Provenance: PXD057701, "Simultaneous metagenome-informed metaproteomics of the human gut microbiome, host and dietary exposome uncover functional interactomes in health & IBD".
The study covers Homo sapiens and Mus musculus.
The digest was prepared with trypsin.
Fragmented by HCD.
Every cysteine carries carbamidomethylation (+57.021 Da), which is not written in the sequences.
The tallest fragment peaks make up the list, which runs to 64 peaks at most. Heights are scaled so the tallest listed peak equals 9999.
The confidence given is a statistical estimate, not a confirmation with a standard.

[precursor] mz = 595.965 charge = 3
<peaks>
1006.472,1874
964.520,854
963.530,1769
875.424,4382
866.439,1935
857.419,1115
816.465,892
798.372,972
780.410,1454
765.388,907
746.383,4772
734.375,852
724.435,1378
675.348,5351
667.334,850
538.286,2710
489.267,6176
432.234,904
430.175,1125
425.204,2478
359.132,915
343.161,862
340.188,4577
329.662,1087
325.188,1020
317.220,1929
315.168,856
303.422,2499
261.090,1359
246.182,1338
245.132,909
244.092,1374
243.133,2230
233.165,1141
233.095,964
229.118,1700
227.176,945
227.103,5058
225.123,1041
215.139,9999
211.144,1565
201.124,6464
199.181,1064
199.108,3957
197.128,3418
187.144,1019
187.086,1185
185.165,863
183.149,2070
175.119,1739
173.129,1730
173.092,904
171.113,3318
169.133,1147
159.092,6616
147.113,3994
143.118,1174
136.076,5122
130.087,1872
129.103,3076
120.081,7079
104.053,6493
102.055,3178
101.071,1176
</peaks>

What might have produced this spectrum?
1. ELPTPELMEAWGDAVK	0.99

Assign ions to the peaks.
a2 = 215.139; immonium W = 159.092; immonium M = 104.053; y5 = 489.267; y6 = 675.348; internal PE = 227.103; y7 = 746.383; b3 = 340.188; y8 = 875.424; y1 = 147.113; internal PT = 199.108; internal AV = 171.113; a1 = 102.055; y1-H2O = 129.103; b5 = 538.286; internal PTPE = 425.204; b2 = 243.133; internal LP-CO = 183.149; y3 = 317.220; y9 = 1006.472; y1-NH3 = 130.087; internal LP = 211.144; b7 = 780.410; internal GDA = 244.092; internal ME = 261.090; y2 = 246.182; internal AV-CO = 143.118; internal AWGD = 430.175; y8-H2O = 857.419; y6-NH3^2 = 329.662; b2-H2O = 225.123; internal ME-CO = 233.095; internal LM = 245.132; internal GDAV = 343.161; b6 = 667.334

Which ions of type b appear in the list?
b2, b3, b5, b6 and b7.

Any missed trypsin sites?
Count: 0.

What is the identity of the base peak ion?
The peak at m/z 215.139 is the ion a2, which here means the first 2 residues (EL), charge 1+, minus CO.